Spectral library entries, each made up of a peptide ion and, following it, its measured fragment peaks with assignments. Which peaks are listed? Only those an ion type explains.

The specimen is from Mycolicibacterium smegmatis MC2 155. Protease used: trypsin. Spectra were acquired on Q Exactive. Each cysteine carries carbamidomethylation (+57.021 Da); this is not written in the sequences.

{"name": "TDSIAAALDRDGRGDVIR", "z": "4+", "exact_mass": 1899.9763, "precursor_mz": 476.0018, "peak_list": [[143.081,7,"internal-AA"],[173.128,45,"internal-SI-CO"],[175.119,32,"y1"],[189.087,24,"a2"],[201.123,13,"internal-SI"],[217.081,30,"b2"],[286.103,13,"b3-H2O"],[304.113,8,"b3"],[348.527,17,"y9 3+"],[386.178,10,"internal-DGRG"],[386.724,100,"y7 2+"],[387.272,24,"y3"],[471.923,13,"y13 3+"],[495.603,45,"y14 3+"],[513.778,11,"y9-NH3 2+"],[533.297,13,"y15 3+"],[559.319,14,"y5"],[562.307,38,"y16 3+"],[562.640,43,"y16 3+ isotope"],[571.283,9,"y10-NH3 2+"],[600.651,13,"y17 3+"],[627.830,8,"y11-NH3 2+"],[663.351,14,"y12-NH3 2+"],[698.867,15,"y13-NH3 2+"],[733.892,7,"y14-H2O 2+"],[734.387,27,"y14-NH3 2+"]]}
Conf.: high

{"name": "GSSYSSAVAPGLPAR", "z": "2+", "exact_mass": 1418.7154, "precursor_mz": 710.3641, "peak_list": [[136.076,87,"immonium Y"],[141.102,11,"internal-AP-CO"],[145.060,8,"b2"],[155.081,9,"internal-PG"],[158.092,10,"y1-NH3"],[169.097,11,"internal-AP"],[175.119,46,"y1"],[214.082,22,"b3-H2O"],[223.107,21,"internal-SY-CO"],[226.118,8,"internal-APG"],[251.102,10,"internal-SY"],[268.165,9,"internal-VAP"],[326.181,33,"y3-NH3"],[343.208,31,"y3"],[593.341,11,"y6-NH3"],[610.366,100,"y6"],[681.403,87,"y7"],[780.471,57,"y8"],[851.507,30,"y9"],[938.540,41,"y10"],[1025.572,48,"y11"]]}
Conf.: high